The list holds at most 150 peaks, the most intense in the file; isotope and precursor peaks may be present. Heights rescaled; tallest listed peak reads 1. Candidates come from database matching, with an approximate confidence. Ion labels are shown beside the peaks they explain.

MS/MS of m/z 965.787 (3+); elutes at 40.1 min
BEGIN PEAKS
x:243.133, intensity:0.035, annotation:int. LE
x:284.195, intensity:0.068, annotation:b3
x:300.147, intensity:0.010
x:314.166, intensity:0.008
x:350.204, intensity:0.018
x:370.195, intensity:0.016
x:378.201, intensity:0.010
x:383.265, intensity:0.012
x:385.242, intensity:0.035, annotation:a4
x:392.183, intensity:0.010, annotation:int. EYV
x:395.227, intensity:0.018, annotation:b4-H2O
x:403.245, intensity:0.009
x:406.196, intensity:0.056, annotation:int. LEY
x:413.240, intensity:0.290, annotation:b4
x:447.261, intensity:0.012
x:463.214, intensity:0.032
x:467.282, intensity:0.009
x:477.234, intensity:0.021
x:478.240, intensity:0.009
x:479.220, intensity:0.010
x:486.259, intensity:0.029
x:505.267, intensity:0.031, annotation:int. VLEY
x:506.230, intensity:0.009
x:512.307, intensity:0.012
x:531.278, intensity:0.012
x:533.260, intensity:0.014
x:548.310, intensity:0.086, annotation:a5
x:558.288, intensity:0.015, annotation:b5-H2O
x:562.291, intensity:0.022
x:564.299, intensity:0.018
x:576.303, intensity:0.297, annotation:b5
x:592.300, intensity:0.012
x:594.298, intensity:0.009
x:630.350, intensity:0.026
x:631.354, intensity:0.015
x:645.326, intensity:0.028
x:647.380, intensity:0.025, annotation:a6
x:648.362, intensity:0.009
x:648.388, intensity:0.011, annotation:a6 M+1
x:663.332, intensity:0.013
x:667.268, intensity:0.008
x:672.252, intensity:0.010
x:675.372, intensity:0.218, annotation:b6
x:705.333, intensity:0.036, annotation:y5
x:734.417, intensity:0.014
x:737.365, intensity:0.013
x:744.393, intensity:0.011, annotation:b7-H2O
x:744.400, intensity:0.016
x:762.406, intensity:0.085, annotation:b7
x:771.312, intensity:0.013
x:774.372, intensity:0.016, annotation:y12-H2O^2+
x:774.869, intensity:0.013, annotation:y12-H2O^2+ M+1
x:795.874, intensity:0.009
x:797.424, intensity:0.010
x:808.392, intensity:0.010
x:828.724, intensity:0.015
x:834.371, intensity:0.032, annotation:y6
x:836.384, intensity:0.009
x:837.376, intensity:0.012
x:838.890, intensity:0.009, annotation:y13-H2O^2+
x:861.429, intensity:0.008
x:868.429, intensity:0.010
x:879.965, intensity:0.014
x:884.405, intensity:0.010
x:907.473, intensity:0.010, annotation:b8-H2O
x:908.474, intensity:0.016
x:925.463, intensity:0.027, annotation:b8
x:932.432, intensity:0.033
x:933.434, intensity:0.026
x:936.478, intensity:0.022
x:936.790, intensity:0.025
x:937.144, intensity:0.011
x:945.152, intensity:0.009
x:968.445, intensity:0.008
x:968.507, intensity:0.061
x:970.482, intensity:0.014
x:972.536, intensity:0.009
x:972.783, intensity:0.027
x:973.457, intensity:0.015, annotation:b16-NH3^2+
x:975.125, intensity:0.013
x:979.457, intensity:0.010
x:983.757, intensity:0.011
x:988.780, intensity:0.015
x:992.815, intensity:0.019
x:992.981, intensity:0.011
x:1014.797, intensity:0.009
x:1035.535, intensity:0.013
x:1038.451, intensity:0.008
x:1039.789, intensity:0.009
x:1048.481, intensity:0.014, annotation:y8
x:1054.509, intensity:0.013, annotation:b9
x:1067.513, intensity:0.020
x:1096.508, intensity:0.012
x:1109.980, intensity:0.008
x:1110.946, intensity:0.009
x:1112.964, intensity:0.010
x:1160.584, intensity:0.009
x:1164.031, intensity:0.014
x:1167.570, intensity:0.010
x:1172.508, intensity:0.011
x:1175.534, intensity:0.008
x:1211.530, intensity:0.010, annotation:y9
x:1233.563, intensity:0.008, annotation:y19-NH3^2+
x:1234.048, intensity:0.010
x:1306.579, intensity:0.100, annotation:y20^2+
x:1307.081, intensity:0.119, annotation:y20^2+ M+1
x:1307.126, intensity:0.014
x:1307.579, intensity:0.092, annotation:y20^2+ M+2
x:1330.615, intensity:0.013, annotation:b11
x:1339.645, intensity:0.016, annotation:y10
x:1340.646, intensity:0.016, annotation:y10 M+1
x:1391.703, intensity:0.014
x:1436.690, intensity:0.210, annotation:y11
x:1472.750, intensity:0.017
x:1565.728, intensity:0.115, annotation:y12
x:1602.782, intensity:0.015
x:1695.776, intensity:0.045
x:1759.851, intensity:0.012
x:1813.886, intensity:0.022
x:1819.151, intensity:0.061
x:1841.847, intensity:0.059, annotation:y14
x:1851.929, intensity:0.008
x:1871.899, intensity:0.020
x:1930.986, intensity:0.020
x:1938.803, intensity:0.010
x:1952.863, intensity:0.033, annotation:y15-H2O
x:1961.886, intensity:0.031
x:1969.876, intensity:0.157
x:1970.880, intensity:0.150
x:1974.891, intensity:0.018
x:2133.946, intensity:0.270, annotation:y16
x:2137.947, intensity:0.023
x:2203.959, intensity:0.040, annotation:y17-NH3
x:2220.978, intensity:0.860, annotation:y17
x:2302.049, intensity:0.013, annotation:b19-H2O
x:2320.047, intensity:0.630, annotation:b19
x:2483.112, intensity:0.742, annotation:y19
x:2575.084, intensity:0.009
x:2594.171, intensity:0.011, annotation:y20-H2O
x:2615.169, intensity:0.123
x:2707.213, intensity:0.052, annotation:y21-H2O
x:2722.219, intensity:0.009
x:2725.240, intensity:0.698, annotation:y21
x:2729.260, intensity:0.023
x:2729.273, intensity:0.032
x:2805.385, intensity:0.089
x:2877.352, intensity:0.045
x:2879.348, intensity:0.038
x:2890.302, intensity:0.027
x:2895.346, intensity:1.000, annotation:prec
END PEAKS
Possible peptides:
* AVLEYVSYEFEEPKYDVEEC(+57.02)IQR (firm, 99%)
Modified residues: carbamidomethylation on C20
Explained intensity: 76%
Bond coverage: 16 of 22
From protein: DNA-directed RNA polymerase subunit beta (rpoB, B8GZW7)
Protein positions: 70-92
Organism: Caulobacter vibrioides
Order taken from the database: A1-V2, F10-E11, D16-V17, C20-R23

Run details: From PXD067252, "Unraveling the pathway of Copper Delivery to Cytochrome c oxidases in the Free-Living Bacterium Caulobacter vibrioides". Species sampled: Caulobacter vibrioides NA1000. Sample details: strain: NA1000; material: whole cells. Protease for the digest: trypsin. Which instrument? timsTOF Pro.